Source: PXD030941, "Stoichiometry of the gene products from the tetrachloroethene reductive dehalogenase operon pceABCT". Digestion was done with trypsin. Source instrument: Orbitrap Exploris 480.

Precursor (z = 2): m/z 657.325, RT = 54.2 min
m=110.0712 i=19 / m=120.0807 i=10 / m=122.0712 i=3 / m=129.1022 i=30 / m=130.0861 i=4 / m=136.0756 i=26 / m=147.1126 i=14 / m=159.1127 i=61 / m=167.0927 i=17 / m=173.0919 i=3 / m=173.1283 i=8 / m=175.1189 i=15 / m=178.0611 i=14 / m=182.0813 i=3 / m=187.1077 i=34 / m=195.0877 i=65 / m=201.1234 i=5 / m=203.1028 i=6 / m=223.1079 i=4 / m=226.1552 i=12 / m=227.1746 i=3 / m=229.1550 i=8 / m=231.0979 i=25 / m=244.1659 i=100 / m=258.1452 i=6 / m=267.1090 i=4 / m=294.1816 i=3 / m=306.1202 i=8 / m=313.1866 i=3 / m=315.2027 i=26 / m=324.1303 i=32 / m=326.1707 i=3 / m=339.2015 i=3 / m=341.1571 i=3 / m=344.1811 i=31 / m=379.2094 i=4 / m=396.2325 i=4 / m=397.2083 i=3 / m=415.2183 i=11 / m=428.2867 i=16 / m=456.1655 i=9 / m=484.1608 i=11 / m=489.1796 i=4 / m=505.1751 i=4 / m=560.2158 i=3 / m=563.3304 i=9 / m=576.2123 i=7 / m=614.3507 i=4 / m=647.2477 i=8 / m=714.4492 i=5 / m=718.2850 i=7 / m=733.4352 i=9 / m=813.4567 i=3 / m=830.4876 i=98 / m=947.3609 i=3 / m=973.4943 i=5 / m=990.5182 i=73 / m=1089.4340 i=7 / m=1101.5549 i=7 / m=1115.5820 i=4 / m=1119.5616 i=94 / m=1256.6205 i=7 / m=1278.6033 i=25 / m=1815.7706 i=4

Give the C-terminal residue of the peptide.
It is arginine (R).

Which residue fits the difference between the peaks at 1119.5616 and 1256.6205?
Taking the difference yields 137.0589, in agreement with histidine (H), residue mass 137.0589.

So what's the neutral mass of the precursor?
1312.635 Da = 2 × (m/z − 1.00728).

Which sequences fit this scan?
#1 GHEC(+57.02)PGLAIGFR, confident, 99%

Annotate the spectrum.
110.0712 (imm(H)), 120.0807 (imm(F)), 167.0927 (a2), 175.1189 (y1), 195.0877 (b2), 267.1090 (int(HE)), 306.1202 (b3-H2O), 324.1303 (b3), 339.2015 (int(PGLA)), 379.2094 (y3), 456.1655 (a4), 484.1608 (b4), 563.3304 (y5), 733.4352 (y7), 813.4567 (y8-NH3), 830.4876 (y8), 973.4943 (y9-NH3), 990.5182 (y9), 1101.5549 (y10-H2O), 1119.5616 (y10), 1256.6205 (y11)

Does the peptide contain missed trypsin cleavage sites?
None were missed.

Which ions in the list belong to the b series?
b2, b3 and b4.